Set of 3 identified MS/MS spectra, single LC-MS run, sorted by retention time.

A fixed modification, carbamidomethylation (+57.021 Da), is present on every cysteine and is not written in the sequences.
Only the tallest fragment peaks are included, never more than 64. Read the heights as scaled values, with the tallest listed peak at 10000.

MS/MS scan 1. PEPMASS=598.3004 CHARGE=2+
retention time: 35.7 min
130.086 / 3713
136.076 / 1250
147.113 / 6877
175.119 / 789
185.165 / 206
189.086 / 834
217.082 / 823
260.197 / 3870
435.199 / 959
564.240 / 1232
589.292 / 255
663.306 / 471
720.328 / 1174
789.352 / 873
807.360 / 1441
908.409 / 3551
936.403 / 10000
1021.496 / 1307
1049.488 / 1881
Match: RYDEVGSELK
Confidence in the match: 95%
Modified residues: none
Molecular formula: C51H82N14O19
Share of listed intensity explained: 98%
What each peak is: b8 (936.403); y1 (147.113); y2 (260.197); y1-NH3 (130.086); a8 (908.409); b9 (1049.488); b7 (807.360); a9 (1021.496); Y immonium (136.076); b4 (564.240); b6 (720.328); b3 (435.199); b7-H2O (789.352); int(SE-CO) (189.086); int(SE) (217.082); b5 (663.306); p-H2O²⁺ (589.292)

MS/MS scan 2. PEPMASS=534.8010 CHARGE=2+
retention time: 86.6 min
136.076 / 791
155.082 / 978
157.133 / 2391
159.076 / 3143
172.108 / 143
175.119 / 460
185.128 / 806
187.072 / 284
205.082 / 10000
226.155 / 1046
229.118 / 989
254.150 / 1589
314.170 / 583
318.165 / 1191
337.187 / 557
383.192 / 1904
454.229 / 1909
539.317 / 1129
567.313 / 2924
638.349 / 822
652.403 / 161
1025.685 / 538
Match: ALPGVEALLDA
Confidence in the match: 90%
Modified residues: none
Molecular formula: C48H81N11O16
Share of listed intensity explained: 80%
What each peak is: y2 (205.082); b6 (567.313); a2 (157.133); int(PGVEA) (454.229); int(PGVE) (383.192); int(PGV) (254.150); y3 (318.165); a6 (539.317); int(VE) (229.118); int(PG) (155.082); b7 (638.349); b2 (185.128); int(EAL) (314.170); y2-H2O (187.072)

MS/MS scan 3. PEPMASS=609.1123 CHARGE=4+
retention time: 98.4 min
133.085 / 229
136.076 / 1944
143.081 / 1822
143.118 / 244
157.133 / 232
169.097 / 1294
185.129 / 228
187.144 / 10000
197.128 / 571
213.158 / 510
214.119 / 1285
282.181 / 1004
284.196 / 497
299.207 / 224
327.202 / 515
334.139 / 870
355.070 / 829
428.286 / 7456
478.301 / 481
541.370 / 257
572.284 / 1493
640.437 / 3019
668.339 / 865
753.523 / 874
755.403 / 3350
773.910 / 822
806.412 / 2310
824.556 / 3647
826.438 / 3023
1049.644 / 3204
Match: AAALNMIPTKTGAAQAVALVLPALK
Confidence in the match: 90%
Modified residues: none
Molecular formula: C110H193N29O30S
Share of listed intensity explained: 43%
What each peak is: y4 (428.286); y8 (824.556); y6 (640.437); b2 (143.081); b6 (572.284); b3 (214.119); int(LPA) (282.181); y7 (753.523); b7-NH3 (668.339); b4 (327.202); int(VAL) (284.196); y5 (541.370); a4 (299.207)

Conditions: The sample was digested using trypsin. Instrument of acquisition: Q Exactive.